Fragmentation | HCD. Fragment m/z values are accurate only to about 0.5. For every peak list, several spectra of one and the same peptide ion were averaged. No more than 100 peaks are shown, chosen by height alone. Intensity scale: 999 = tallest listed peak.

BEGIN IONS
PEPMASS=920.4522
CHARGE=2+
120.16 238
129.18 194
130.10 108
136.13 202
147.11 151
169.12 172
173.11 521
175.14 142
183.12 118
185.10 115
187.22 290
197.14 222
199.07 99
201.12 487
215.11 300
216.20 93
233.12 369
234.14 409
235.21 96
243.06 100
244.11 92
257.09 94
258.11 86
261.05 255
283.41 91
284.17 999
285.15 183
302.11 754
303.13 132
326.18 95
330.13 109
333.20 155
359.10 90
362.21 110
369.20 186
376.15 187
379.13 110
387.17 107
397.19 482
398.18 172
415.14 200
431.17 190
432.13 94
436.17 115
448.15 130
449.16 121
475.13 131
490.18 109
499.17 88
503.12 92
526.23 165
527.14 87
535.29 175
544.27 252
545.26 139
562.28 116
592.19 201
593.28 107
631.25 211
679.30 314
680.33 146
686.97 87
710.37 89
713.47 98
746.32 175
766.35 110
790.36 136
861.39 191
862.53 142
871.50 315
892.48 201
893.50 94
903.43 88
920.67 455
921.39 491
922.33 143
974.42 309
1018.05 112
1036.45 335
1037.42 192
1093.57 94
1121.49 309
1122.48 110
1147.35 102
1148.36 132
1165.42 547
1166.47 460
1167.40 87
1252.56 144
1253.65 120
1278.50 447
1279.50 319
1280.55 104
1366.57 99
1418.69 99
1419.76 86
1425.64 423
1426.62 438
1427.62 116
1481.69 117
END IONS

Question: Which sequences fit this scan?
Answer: SLTIFIEDNQSGSDVSK, probability 0.99

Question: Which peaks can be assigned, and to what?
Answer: y1 = 147.11 | y2 = 234.14 | y3 = 333.20 | y4 = 448.15 | y5 = 535.29 | y6 = 592.19 | y7 = 679.30 | y10 = 1036.45 | y11 = 1165.42 | y12 = 1278.50 | y13 = 1425.64 | y13²⁺ = 713.47 | b2 = 201.12 | b3 = 302.11 | b4 = 415.14 | b5 = 562.28 | y1-H2O = 129.18 | y4-NH3 = 431.17 | y8-NH3 = 790.36 | y9-H2O = 903.43 | b2-H2O = 183.12 | b3-H2O = 284.17 | b4-H2O = 397.19 | b5-H2O = 544.27 | a2 = 173.11 | a4 = 387.17 | F immonium = 120.16 | b4-H2O+i = 398.18 | y7+i = 680.33 | y10+i = 1037.42 | y11+i = 1166.47 | y12+i = 1279.50 | y13+i = 1426.62

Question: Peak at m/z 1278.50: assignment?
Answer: The ion observed at m/z 1278.50 is y12. It represents the last 12 residues (IEDNQSGSDVSK), charge 1+.

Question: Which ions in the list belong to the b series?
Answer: b2, b3, b4 and b5.

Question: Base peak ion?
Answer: The peak at m/z 284.17 is b3-H2O: the first 3 residues (SLT), charge 1+ after loss of water.

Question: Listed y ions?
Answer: y1, y2, y3, y4, y5, y6, y7, y10, y11, y12 and y13.